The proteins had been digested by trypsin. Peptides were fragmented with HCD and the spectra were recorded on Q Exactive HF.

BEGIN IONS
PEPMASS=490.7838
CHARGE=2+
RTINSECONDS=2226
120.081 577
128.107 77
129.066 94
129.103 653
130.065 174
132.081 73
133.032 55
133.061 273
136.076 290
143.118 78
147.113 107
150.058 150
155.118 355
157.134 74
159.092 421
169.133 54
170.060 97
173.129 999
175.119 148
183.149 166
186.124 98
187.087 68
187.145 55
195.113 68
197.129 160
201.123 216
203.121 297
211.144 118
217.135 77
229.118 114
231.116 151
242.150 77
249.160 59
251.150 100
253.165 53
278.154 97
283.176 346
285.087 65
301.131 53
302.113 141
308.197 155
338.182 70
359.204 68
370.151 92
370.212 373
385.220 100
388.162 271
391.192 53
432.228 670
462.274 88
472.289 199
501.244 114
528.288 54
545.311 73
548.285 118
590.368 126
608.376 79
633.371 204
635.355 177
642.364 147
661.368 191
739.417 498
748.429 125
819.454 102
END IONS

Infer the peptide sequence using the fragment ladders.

Since the precursor at m/z 490.7838 has charge 2+, its neutral mass is 979.553 Da.

y-ion series, C-terminus onward, starting at 19.018 (water plus a proton):
y1 150.058: +131.040 = M
y2 278.154: +128.096 = K
y4 432.228: +154.074 = possibly G + P
y5 545.311: +113.083 = L/I
y6 642.364: +97.053 = P
y7 739.417: +97.053 = P
MH+ - last y ion: 241.14 = possibly L/I + Q

b series, reading in from the N-terminus, initial value a proton (1.007):
b 129.066: +128.059 = possibly Q, or A + G
b 242.150: +113.084 = L/I

Reading, N- to C-terminus: {128.059}LPPL{154.074}KM (unresolved stretches are given as masses). L is written for L/I.

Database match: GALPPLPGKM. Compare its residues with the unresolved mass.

The gap of 128.059 is GA, calculated 128.059.
The gap of 154.074 is PG, calculated 154.074.
Whole peptide: calculated 979.552 Da, measured 979.553.

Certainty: very high, 99%
Fragment matches:
432.23: y(4)
739.42: y(7)
370.21: y(7)++
283.18: internal PGK
308.20: internal LPP
150.06: y(1)
642.36: y(6)
590.37: internal PPLPGK
278.15: y(2)
129.07: b(2)
462.27: y(9)++
242.15: b(3)
545.31: y(5)
528.29: y(5)-NH3